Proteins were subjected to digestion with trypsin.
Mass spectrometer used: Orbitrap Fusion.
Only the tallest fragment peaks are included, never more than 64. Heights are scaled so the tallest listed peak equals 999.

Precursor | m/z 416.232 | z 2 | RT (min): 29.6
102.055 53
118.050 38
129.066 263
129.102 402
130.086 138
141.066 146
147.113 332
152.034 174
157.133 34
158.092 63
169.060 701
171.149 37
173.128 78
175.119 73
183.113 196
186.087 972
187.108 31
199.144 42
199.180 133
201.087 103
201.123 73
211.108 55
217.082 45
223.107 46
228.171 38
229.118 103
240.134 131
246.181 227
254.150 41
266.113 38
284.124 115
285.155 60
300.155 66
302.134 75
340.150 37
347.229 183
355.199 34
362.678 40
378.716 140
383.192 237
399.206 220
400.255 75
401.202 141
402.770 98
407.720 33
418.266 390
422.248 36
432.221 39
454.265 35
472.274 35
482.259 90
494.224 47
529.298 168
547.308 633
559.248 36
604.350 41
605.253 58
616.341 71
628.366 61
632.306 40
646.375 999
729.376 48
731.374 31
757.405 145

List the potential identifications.
GQVEATVK (99%)

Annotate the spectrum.
imm E = 102.055, y1-H2O = 129.102, y1-NH3 = 130.086, y1 = 147.113, a2 = 158.092, b2-NH3 = 169.060, b2 = 186.087, EA internal = 201.087, y4-NH3²⁺ = 201.123, VE-H2O internal = 211.108, y2-H2O = 228.171, VE internal = 229.118, y2 = 246.181, EAT-H2O internal = 284.124, b3 = 285.155, VEA internal = 300.155, EAT internal = 302.134, y3 = 347.229, y7-H2O²⁺ = 378.716, y4-H2O = 400.255, VEAT internal = 401.202, prec-NH3²⁺ = 407.720, y4 = 418.266, y5-H2O = 529.298, y5 = 547.308, y6-H2O = 628.366, y6 = 646.375, y7-NH3 = 757.405

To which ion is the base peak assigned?
m/z 646.375 is labelled y6, which refers to the last 6 residues (VEATVK), charge 1+.

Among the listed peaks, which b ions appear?
b2 and b3.

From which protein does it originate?
Tex-like protein N-terminal domain protein (CLOSTASPAR_00923, C0CVC0, [Clostridium] asparagiforme), residues 16 to 23.